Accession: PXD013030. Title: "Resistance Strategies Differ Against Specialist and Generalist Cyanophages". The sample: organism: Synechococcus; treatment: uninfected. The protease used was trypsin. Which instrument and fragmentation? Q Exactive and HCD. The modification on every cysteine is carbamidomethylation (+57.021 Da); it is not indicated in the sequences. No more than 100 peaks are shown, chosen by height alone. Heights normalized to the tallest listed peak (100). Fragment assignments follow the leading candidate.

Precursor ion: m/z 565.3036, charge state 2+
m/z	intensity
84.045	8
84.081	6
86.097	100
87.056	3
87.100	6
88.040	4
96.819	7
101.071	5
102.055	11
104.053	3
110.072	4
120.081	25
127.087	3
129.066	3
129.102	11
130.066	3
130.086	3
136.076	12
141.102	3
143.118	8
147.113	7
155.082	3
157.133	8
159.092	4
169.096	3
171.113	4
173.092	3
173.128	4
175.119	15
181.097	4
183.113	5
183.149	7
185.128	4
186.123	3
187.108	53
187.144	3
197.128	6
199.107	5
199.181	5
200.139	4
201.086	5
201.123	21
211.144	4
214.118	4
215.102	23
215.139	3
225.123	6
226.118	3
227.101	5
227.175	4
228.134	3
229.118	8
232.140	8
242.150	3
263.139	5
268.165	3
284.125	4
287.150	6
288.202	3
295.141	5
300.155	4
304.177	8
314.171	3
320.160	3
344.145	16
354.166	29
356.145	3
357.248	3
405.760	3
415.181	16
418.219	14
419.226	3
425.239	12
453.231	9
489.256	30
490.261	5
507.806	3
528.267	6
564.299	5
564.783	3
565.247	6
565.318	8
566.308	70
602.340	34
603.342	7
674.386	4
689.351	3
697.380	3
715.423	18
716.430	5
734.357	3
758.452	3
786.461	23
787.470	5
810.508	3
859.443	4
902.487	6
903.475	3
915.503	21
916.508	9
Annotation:
  86.10 imm(L/I)
  187.11 a2+
  602.34 y5+
  489.26 y4+
  215.10 b2+
  786.46 y7+
  915.50 y8+
  201.12 VE-CO internal
  715.42 y6+
  415.18 b4+
  344.15 b3+
  175.12 y1+
  418.22 y3+
  102.06 imm(E)
  916.51 y8+ isotope
  84.05 imm(E-H2O)
  232.14 y2+
  229.12 VE internal
  157.13 AL-CO internal
  603.34 y5+ isotope
  87.10 imm(L/I) isotope
  528.27 b5+
  199.18 LL-CO internal
  201.09 EA internal
  490.26 y4+ isotope
  787.47 y7+ isotope
  716.43 y6+ isotope
  159.09 imm(W)
  185.13 AL internal
  227.18 LL internal
  300.16 VEA internal
  88.04 a1+
  419.23 y3+ isotope
  173.09 EA-CO internal
  314.17 EAL internal
Candidate: DVEALLAWGR
Reliability: very high, 99%
Alternative assignments: n/a
Elemental formula: C51H80N14O15
Error: -0.1 ppm
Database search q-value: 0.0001
Order not fixed by the main ion series: D1-V2